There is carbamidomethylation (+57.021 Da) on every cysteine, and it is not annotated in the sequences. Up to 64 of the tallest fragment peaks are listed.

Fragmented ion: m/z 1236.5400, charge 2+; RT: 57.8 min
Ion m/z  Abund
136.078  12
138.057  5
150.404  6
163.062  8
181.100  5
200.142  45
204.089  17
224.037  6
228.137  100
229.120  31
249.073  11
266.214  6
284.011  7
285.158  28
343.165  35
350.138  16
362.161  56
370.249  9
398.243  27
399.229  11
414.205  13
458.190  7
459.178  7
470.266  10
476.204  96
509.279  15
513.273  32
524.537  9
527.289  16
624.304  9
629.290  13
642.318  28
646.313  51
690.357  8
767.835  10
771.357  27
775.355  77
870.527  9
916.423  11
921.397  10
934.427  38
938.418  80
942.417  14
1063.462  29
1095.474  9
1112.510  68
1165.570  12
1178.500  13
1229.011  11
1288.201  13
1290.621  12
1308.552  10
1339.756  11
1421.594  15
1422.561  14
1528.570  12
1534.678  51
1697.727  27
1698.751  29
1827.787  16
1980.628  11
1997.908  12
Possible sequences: {"LGLDAGDEYEDENLYEGLNLDD": "confident, 99%"}
PTMs: none
Calculated monoisotopic mass: 2471.0500 Da
Error: +6.3 ppm
Intensity explained: 72%
Cleavages seen: 15 of 21
Precursor neutral mass: 2471.065 Da
Order not shown by the fragments: L1-D4, E12-N13, G17-L18
Ions assigned: 136.078 [Imm-Y], 200.142 [internal NL-CO], 228.137 [internal NL], 229.120 [internal LD], 249.073 [y(2)], 285.158 [internal GLN], 343.165 [internal NLD], 350.138 [internal YEG], 362.161 [y(3)], 398.243 [internal GLNL], 399.229 [b(4)], 414.205 [internal EGLN], 458.190 [y(4)-H2O], 459.178 [y(4)-NH3], 470.266 [b(5)], 476.204 [y(4)], 509.279 [b(6)-H2O], 527.289 [b(6)], 624.304 [b(7)-H2O], 629.290 [y(6)-NH3], 642.318 [b(7)], 646.313 [y(6)], 771.357 [b(8)], 775.355 [y(7)], 916.423 [b(9)-H2O], 921.397 [y(8)-NH3], 934.427 [b(9)], 938.418 [y(8)], 1063.462 [b(10)], 1178.500 [b(11)], 1421.594 [b(13)], 1534.678 [b(14)], 1697.727 [b(15)]

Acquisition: Organism of origin: Homo sapiens. The technique used to fragment the peptides was HCD.